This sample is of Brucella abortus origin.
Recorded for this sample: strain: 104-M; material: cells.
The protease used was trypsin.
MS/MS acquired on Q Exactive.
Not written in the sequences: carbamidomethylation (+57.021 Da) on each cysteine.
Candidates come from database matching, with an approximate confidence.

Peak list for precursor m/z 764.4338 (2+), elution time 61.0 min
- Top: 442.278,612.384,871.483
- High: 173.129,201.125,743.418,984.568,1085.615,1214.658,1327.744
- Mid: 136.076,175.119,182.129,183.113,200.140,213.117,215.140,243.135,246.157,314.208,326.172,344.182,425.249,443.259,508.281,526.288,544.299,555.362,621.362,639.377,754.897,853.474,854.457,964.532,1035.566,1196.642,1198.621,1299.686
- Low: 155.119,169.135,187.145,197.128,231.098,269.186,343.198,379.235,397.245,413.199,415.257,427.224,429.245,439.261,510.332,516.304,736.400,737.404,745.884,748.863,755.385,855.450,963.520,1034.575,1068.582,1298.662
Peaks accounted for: 175.119 y1+, 246.157 y2+, 442.278 y4+, 555.362 y5+, 612.384 y6+, 743.418 y7+, 871.483 y8+, 984.568 y9+, 1085.615 y10+, 1214.658 y11+, 1327.744 y12+, 201.125 b2+, 314.208 b3+, 544.299 b5+, 425.249 y4-NH3+, 854.457 y8-NH3+, 1196.642 y11-H2O+, 183.113 b2-H2O+, 526.288 b5-H2O+, 639.377 b6-H2O+, 1068.582 b10-H2O+, 173.129 a2+, 516.304 a5+, 169.135 internal PV-CO, 187.145 internal TI-CO, 197.128 internal PV, 215.140 internal TI, 231.098 internal ET, 243.135 internal IE, 326.172 internal IET-H2O, 343.198 internal TIQ, 344.182 internal IET
Candidate sequences: {"TVIETIQMGIPVAR": 0.99}
Modified residues: none | Calculated mass: 1526.8490 Da | Error: +2.6 ppm | Share of listed intensity explained: 83% | Backbone bonds with an ion: 11 of 13 | Protein match: D-lactate dehydrogenase (cytochrome) (BruAb1_1405, Q57C99) | Protein's organism: Brucella abortus | Observed mass: 1526.853 Da